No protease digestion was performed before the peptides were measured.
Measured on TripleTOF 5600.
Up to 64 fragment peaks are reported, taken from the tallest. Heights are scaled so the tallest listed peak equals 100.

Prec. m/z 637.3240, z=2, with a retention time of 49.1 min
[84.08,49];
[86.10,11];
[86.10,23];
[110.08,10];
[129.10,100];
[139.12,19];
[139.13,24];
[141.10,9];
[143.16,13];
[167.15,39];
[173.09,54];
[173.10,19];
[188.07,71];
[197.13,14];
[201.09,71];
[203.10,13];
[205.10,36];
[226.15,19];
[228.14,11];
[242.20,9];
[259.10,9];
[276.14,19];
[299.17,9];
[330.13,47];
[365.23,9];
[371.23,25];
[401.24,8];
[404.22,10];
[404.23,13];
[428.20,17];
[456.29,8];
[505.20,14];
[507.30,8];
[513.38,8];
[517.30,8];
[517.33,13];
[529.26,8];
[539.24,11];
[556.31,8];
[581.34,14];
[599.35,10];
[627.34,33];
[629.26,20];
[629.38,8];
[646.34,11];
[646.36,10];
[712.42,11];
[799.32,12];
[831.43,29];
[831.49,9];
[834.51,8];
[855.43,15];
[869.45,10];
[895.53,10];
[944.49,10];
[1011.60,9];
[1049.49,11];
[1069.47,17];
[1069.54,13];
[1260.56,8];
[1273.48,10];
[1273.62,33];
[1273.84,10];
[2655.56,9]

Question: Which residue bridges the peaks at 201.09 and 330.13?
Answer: With a residue mass of 129.04, glutamate (E) matches the gap of 129.04.

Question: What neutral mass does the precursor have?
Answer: That works out to 1272.633 Da: (m/z − 1.00728) × 2.

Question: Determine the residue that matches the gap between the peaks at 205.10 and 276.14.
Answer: The spacing of 71.04 matches alanine (A), whose residue mass is 71.04.

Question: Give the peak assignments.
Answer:
86.10: immonium L/I
173.09: a2
201.09: b2
205.10: y1
276.14: y2
299.17: internal LGQ
330.13: b3
371.23: internal ELK
404.23: y3
646.36: y5
831.43: y7
1069.54: b10

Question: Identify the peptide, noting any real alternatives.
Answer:
- AEELGQELKAW, 99%

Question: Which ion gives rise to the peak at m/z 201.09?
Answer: m/z: 201.09 | Ion: b2 | Description: the first 2 residues (AE), charge 1+